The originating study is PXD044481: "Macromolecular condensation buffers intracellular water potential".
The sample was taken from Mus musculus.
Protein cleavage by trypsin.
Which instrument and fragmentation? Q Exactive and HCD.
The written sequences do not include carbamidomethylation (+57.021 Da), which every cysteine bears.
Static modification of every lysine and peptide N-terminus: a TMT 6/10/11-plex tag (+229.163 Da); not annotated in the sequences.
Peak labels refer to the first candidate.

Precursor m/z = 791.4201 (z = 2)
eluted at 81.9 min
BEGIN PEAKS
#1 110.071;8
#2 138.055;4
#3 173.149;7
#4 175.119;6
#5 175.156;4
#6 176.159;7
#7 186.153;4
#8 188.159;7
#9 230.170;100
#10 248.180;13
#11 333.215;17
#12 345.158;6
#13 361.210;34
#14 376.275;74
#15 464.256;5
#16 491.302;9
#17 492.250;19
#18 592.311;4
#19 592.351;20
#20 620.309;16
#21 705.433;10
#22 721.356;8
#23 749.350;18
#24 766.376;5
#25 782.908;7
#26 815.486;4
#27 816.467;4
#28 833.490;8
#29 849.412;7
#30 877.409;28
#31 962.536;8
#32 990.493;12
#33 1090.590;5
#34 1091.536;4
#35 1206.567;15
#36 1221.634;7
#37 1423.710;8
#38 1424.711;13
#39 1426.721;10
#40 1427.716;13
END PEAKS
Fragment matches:
376.275: y1
491.302: y2
592.351: y3
705.433: y4
833.490: y5
962.536: y6
1090.590: y7
1221.634: y8
361.210: b1
492.250: b2
620.309: b3
749.350: b4
877.409: b5
990.493: b6
1091.536: b7
1206.567: b8
815.486: y5-H2O
816.467: y5-NH3
333.215: a1
464.256: a2
592.311: a3
721.356: a4
849.412: a5
782.908: precursor-NH3++
230.170: whole tag
Sequences that fit:
  MMQEQITDK | secure
Elemental formula: C61[13C]8H118N14[15N]2O21S2; Monoisotopic mass: 1580.8308 Da; Intensity explained: 79%; Cleavages seen: 8 of 8; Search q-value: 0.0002; Neutral mass: 1580.826 Da; Order taken from the database: none